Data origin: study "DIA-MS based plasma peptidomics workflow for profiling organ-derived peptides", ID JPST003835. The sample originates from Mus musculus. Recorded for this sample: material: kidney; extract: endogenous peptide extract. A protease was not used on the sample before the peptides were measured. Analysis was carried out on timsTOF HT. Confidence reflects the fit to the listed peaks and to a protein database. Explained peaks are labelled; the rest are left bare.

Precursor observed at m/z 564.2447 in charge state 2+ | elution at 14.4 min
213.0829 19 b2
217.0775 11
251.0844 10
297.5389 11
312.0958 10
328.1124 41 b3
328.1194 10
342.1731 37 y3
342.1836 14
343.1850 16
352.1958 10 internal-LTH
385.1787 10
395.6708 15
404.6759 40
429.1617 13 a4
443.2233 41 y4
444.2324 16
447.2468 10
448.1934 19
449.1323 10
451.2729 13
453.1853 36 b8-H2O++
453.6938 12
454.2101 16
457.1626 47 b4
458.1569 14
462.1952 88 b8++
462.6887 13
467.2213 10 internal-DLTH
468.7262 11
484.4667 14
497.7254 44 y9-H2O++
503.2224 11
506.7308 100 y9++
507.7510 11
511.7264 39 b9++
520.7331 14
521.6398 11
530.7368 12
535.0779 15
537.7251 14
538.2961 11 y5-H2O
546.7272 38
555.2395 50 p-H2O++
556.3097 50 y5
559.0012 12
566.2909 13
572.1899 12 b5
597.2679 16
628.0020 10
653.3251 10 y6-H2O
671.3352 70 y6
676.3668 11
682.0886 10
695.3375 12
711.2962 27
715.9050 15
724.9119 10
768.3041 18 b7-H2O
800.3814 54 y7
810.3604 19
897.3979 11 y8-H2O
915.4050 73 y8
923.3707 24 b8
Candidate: DPDEDLTHVS
Chance of being right: 0.99
Competing matches: n/a
Theoretical neutral mass: 1126.4778 Da; Mass error: -2.7 ppm; Share of listed intensity explained: 61%; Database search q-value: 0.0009; From protein: T-cell activation inhibitor, mitochondrial (TCAIM, Q66JZ4); Protein's organism: Mus musculus; Precursor neutral mass: 1126.475 Da; Residues whose order the peaks leave open: none